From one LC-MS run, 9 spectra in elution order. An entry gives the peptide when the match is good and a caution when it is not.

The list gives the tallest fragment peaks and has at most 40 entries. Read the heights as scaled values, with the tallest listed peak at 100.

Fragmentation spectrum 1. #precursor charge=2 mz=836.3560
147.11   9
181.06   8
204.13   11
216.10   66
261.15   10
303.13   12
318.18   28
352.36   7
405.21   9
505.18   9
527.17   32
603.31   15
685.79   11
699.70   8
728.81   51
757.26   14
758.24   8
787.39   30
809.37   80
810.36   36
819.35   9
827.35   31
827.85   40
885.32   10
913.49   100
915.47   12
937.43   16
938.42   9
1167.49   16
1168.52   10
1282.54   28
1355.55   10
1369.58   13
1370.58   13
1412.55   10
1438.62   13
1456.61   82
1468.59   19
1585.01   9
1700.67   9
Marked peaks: 147.11 = y(1) +K; 204.13 = y(2) +G; 261.15 = y(3) +G; 318.18 = y(4) +G; 405.21 = y(5) +S; 603.31 = y(7) +PT; 787.39 = y(9) +PS; 1282.54 = y(13); 1369.58 = y(14) +S; 1456.61 = y(15) +S; 728.81 = y(15)++; 216.10 = b(2) +SQ; 303.13 = b(3) +S; 527.17 = b(5) +SD(na); 757.26 = b(7) +TE; 885.32 = b(8) +Q; 827.35 = precursor-H2O++; 827.85 = precursor-NH3++; 1370.58 = y(14) iso1
Proposed peptide: SQSSDTEQPSPTSGGGK plus a sodium ion in place of a proton (+21.982 Da), site not determined
Confidence: fairly confident, 90%

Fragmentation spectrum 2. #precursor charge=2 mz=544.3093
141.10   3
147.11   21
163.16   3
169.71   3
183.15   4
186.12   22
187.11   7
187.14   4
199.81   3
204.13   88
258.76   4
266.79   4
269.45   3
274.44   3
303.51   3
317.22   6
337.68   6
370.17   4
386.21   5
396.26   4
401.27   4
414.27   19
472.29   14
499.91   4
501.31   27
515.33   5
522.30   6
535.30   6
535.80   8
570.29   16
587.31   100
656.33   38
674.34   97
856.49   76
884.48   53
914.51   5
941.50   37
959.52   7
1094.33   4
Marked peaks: nothing assigned
Proposed peptide: none found

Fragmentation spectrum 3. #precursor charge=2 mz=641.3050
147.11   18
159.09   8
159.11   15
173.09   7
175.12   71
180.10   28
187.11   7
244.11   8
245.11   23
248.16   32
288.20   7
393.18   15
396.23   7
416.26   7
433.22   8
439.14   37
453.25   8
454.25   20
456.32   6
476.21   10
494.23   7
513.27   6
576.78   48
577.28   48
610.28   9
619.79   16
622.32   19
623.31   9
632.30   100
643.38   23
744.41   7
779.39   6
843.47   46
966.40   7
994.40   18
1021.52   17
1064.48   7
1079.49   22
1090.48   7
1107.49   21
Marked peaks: 175.12 = y(1) +R; 288.20 = y(2) +L; 416.26 = y(3) +Q; 643.38 = y(5) +LN; 843.47 = y(7) +AE; 439.14 = b(4); 994.40 = b(9); 1107.49 = b(10) +L; 513.27 = y(4)-NH3; 1090.48 = b(10)-NH3; 966.40 = a(9); 1079.49 = a(10); 632.30 = precursor-H2O++; 173.09 = internal AT
Proposed peptide: EATDAELNQLR plus a sodium ion in place of a proton (+21.982 Da), site not determined
Confidence: fairly confident, 90%

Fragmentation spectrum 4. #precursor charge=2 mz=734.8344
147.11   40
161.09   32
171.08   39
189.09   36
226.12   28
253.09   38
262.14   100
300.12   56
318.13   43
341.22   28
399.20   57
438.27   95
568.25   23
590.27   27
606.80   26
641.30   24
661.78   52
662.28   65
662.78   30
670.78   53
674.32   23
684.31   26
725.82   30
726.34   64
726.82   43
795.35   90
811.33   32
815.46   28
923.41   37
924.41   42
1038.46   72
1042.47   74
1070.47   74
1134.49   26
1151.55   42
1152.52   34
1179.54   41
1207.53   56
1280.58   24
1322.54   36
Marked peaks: 147.11 = y(1) +K; 262.14 = y(2) +D; 399.20 = y(3) +H; 674.32 = y(5) +QF; 811.33 = y(6) +D(na); 924.41 = y(7) +L; 1038.46 = y(8) +N; 1151.55 = y(9) +L; 1280.58 = y(10) +E; 684.31 = y(11)++ +S; 189.09 = b(2) +TS; 318.13 = b(3) +E; 795.35 = b(7); 923.41 = b(8) +Q; 1070.47 = b(9) +F; 1207.53 = b(10) +H; 1322.54 = b(11) +D; 661.78 = b(11)++; 171.08 = b(2)-H2O; 300.12 = b(3)-H2O; 161.09 = a(2); 1042.47 = a(9); 1179.54 = a(10); 725.82 = precursor-H2O++; 253.09 = internal HD; 341.22 = internal LNL; 662.28 = b(11)++ iso1
Proposed peptide: TSELNLDQFHDK plus a sodium ion in place of a proton (+21.982 Da), site not determined
Confidence: fairly confident, 90%

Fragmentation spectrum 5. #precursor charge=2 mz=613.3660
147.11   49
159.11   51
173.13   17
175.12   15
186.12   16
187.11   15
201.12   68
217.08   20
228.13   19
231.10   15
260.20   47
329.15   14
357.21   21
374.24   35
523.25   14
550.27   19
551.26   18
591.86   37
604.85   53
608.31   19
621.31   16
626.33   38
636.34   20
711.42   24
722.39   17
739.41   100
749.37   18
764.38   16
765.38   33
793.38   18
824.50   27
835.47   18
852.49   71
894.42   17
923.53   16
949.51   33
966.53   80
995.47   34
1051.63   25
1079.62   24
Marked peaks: 147.11 = y(1) +K; 260.20 = y(2) +L; 374.24 = y(3) +N; 329.15 = b(2) +(carb)-RE; 626.33 = b(5) +PLS; 739.41 = b(6) +L; 852.49 = b(7) +I; 966.53 = b(8) +N; 1079.62 = b(9) +L; 357.21 = y(3)-NH3; 608.31 = b(5)-H2O; 722.39 = b(6)-NH3; 835.47 = b(7)-NH3; 949.51 = b(8)-NH3; 711.42 = a(6); 824.50 = a(7); 1051.63 = a(9); 604.85 = precursor-NH3++; 173.13 = internal LS-CO; 201.12 = internal LS; 228.13 = internal IN
Proposed peptide: (carb)-REPLSLINLK
Confidence: leaning, 80%

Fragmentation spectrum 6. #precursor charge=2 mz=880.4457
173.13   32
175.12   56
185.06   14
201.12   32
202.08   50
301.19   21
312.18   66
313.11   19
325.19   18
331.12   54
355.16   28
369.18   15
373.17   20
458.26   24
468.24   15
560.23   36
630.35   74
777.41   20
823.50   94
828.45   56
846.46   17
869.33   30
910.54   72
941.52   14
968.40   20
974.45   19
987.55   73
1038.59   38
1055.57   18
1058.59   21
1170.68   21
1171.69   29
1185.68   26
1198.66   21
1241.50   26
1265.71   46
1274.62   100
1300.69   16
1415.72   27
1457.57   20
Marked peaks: 828.45 = y(7); 941.52 = y(8) +L; 1055.57 = y(9) +N; 1265.71 = y(11) +PL; 202.08 = b(2) +NS; 331.12 = b(3) +E; 185.06 = b(2)-NH3; 313.11 = b(3)-H2O
Proposed peptide: NSEYPLNLPVEDIQK selected as M+1
Confidence: fairly confident, 90%
Elemental formula: C78H123N19O27; Order not shown by the fragments: N1-S2, P5-L6, P9-K15

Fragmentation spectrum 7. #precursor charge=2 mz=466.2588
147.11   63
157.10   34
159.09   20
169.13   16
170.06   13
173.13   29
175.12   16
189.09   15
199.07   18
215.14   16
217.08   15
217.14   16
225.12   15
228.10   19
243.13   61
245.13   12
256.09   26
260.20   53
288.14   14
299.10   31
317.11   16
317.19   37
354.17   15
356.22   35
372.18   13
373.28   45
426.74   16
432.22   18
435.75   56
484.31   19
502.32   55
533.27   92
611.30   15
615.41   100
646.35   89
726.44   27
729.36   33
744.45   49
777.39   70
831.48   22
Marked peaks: 147.11 = y(1) +K; 260.20 = y(2) +L; 373.28 = y(3) +L; 502.32 = y(4) +E; 615.41 = y(5) +L; 744.45 = y(6) +E; 831.48 = y(7) +S; 317.11 = b(3) +(carb)-GSE; 484.31 = y(4)-H2O; 726.44 = y(6)-H2O; 170.06 = b(2)-H2O; 299.10 = b(3)-H2O; 354.17 = internal ELE-H2O; 356.22 = internal LEL; 372.18 = internal ELE
Proposed peptide: (carb)-GSELELLK
Confidence: fairly confident, 85%
Elemental formula: C40H70N10O15; Order not shown by the fragments: none

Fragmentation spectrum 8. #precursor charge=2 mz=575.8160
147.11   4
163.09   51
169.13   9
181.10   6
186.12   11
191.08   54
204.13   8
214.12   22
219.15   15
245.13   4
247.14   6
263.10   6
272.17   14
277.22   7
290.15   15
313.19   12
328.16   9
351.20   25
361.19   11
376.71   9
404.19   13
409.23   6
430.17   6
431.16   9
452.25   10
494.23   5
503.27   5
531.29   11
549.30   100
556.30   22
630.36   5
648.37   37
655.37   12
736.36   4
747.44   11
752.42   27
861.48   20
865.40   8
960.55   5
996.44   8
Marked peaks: 147.11 = y(1) +K; 204.13 = y(2) +G; 351.20 = y(3) +F; 452.25 = y(4) +T; 549.30 = y(5) +P; 648.37 = y(6) +V; 747.44 = y(7) +V; 861.48 = y(8) +N; 960.55 = y(9) +V; 191.08 = b(1) +(carb)-F; 290.15 = b(2) +V; 404.19 = b(3) +N; 503.27 = b(4) +V; 186.12 = y(2)-H2O; 531.29 = y(5)-H2O; 630.36 = y(6)-H2O; 163.09 = a(1); 214.12 = internal VN; 313.19 = internal VNV
Proposed peptide: (carb)-FVNVVPTFGK
Confidence: fairly confident, 90%
Elemental formula: C55H83N13O14; Order not shown by the fragments: none

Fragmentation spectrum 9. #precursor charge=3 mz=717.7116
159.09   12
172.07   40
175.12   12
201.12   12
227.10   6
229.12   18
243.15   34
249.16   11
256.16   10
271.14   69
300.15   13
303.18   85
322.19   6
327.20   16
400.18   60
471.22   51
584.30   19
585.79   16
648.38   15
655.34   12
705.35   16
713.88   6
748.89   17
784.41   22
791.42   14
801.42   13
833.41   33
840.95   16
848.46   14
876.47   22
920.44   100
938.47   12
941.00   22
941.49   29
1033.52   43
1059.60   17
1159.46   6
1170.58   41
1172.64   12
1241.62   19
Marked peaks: 175.12 = y(1) +R; 303.18 = y(2) +Q; 705.35 = y(6); 833.41 = y(8) +GA; 920.44 = y(9) +S; 1033.52 = y(10) +I; 1170.58 = y(11) +H; 585.79 = y(11)++; 1241.62 = y(12) +A; 748.89 = y(15)++ +AAL; 784.41 = y(16)++ +A; 840.95 = y(17)++ +L; 876.47 = y(18)++ +A; 941.00 = y(19)++ +E; 172.07 = b(2) +(carb)-GA; 271.14 = b(3) +V; 400.18 = b(4) +E; 471.22 = b(5) +A; 584.30 = b(6) +L; 655.34 = b(7) +A; 243.15 = a(3); 201.12 = internal IS; 229.12 = internal VE; 256.16 = internal ALA; 300.15 = internal AVE; 322.19 = internal LAH; 327.20 = internal ALAA
Proposed peptide: (carb)-GAVEALAAALAHISGATSVDQR
Confidence: fairly confident, 90%
Elemental formula: C90H151N29O32; Order not shown by the fragments: G1-A2, A8-L10, G15-A16, T17-D20

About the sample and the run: Taxonomy: Rattus norvegicus. Digestion enzyme: trypsin. Tandem mass spectra were obtained on Q Exactive by means of HCD fragmentation.